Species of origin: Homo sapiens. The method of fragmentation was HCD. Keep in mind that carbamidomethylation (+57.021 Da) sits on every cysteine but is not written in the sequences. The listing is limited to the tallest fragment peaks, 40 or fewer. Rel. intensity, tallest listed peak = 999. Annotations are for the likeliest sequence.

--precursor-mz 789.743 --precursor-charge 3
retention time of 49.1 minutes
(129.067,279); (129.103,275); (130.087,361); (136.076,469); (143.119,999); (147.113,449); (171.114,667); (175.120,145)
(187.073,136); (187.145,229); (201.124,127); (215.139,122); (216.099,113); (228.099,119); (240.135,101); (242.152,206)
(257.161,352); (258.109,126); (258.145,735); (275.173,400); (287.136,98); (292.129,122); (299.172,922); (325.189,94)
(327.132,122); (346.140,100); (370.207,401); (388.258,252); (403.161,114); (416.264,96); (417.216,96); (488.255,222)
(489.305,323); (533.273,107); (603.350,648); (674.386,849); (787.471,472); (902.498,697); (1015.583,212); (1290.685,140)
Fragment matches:
y1 +K: 147.113
y2 +Q: 275.173
y3 +L: 388.258
y4 +T: 489.305
y5 +N: 603.350
y6 +A: 674.386
y7 +L: 787.471
y8 +D: 902.498
y9 +L: 1015.583
y12 +SST: 1290.685
b2 +GL: 171.114
b3 +Q: 299.172
b4 +A: 370.207
b5 +Y: 533.273
y1-H2O: 129.103
y1-NH3: 130.087
y2-H2O: 257.161
y2-NH3: 258.145
a2: 143.119
AG internal: 129.067
GE internal: 187.073
TL-CO internal: 187.145
LS internal: 201.124
TL internal: 215.139
NT internal: 216.099
LQ internal: 242.152
AGE internal: 258.109
ANT internal: 287.136
imm. Y: 136.076
Putative IDs:
1) GLQAYSSAGELSSTLDLANTLQK, almost certain, 99%
Modified residues: none
Share of listed intensity explained: 89%
From protein: Methyl-CpG-binding domain protein 3-like 1 (MBD3L1, Q8WWY6)
Protein positions: 73-95
Taxon: Homo sapiens
Residues the ladder does not order: G1-L2, S6-L11, S12-T14